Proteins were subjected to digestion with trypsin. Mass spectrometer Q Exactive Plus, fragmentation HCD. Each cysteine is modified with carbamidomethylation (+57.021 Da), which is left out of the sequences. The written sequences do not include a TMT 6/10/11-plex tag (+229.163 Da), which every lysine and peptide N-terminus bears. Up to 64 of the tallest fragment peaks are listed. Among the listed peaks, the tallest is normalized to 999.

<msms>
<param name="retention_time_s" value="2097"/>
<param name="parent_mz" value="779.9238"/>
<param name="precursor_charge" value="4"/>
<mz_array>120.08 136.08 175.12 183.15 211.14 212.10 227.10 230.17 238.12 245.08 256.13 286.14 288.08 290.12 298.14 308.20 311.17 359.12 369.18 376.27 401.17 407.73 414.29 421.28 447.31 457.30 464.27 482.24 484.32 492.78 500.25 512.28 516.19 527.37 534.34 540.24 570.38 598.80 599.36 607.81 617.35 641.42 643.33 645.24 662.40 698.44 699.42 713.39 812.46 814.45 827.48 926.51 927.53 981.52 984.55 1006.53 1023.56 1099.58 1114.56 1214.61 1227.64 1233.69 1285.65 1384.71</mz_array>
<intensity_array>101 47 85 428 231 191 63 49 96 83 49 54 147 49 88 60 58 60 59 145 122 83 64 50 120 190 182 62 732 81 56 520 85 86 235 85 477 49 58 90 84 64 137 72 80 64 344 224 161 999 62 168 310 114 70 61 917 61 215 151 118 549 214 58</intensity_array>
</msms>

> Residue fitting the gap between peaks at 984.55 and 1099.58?
The gap comes to 115.03. The residue that fits is aspartate (D), residue mass 115.03.

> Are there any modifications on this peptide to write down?
No.

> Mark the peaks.
175.12  y1+
183.15  int(PI-CO)
211.14  int(PI)
212.10  int(PN)
230.17  tag ion
238.12  int(GTP-H2O)
245.08  int(ED)
256.13  int(GTP)
286.14  int(DLG)
288.08  int(GDD)
290.12  int(MGT)
308.20  int(PIP)
311.17  int(PNV)
359.12  int(GDDA)
401.17  int(DLGD)
421.28  int(PIPI)
457.30  b2+
484.32  y4+
512.28  y9++
540.24  int(PNVND)
570.38  b3+
599.36  y5+
617.35  y11++
699.42  b4+
713.39  y6+
812.46  y7+
814.45  b5+
926.51  y8+
927.53  b6+
984.55  b7+
1006.53  y9-NH3+
1023.56  y9+
1099.58  b8+
1214.61  b9+
1233.69  y11+
1285.65  b10+
1384.71  b11+

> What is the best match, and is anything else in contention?
NLIEDLGDDAVMGTPIPIPNVNDPVLR (0.90)

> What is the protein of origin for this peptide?
E3 ubiquitin ligase complex SCF subunit (CTHT_0027110, G0S6W5, Chaetomium thermophilum), residues 34 to 60.

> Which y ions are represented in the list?
y1, y4, y5, y6, y7, y8, y9 and y11.